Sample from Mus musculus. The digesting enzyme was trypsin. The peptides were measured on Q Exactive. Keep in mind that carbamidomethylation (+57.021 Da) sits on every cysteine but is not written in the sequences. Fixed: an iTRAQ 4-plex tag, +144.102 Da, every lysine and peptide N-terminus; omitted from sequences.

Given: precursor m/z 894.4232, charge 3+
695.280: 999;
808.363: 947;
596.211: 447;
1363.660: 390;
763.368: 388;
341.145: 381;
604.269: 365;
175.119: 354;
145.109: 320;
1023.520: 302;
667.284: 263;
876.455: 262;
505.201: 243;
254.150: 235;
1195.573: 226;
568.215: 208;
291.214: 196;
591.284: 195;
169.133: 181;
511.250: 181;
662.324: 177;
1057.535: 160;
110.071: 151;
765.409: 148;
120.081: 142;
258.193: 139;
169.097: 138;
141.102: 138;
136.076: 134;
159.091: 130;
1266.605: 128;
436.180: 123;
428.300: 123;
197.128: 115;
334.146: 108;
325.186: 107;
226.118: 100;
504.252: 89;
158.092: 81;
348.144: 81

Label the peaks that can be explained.
immonium F (120.081); PA-CO internal (141.102); cleaved tag (145.109); y1-NH3 (158.092); PA internal (169.097); PV-CO internal (169.133); y1 (175.119); PV internal (197.128); PAG internal (226.118); PVG internal (254.150); PVGA internal (325.186); DPAG internal (341.145); b2 (436.180); y4 (504.252); PVGAAD internal (511.250); a3 (568.215); y5 (591.284); b3 (596.211); y6 (662.324); a4 (667.284); b4 (695.280); y7 (763.368); b5 (808.363); y8 (876.455); y9 (1023.520); y11 (1195.573); y12 (1266.605); y13 (1363.660)

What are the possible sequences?
MCCVLPVGAADPAGDFLTASNQSR (0.99)

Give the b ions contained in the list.
b2, b3, b4 and b5.

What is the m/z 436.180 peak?
At m/z 436.180: b2, corresponding to the first 2 residues (MC), charge 1+.

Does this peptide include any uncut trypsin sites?
Zero missed sites.